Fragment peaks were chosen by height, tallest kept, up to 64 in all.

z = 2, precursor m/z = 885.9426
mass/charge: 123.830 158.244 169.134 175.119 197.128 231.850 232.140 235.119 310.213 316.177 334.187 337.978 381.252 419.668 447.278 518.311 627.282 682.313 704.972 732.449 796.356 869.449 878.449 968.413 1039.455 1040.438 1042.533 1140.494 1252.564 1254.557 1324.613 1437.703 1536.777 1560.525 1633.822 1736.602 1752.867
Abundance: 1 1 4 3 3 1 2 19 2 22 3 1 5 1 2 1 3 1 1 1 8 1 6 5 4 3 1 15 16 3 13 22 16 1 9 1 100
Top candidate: HPVIAITAGDNAGSYER
P(correct): 99%
Other contenders: n/a
Mods: none | Formula: C76H119N23O26 | Monoisotopic mass: 1769.8697 Da | Bonds covered: 11 of 16 | Taxon: Enterobacter cloacae | Neutral mass: 1769.871 Da
Assigned peaks:
ion	m/z
int(PV-CO)	169.134
y1	175.119
int(PV)	197.128
b2	235.119
int(PVI)	310.213
b3-H2O	316.177
b3	334.187
int(PVIA)	381.252
b4	447.278
b5	518.311
y12++	627.282
y6	682.313
b7	732.449
y7	796.356
y9	968.413
y10	1039.455
y11	1140.494
y13	1324.613
y14	1437.703
y15	1536.777
y16	1633.822

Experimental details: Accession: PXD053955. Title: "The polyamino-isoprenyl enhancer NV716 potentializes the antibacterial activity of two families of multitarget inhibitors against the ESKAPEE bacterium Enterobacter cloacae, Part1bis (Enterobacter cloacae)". Material from Enterobacter cloacae was analysed. The sample: strain: ATCC 23355; material: cell lysate; extract: streptavidin enrichment of click-labelled proteins. Proteins were subjected to digestion with trypsin. The instrument in this experiment was Q Exactive Plus. Processing: isotope clusters collapsed and converted to charge 1; other peaks left as measured.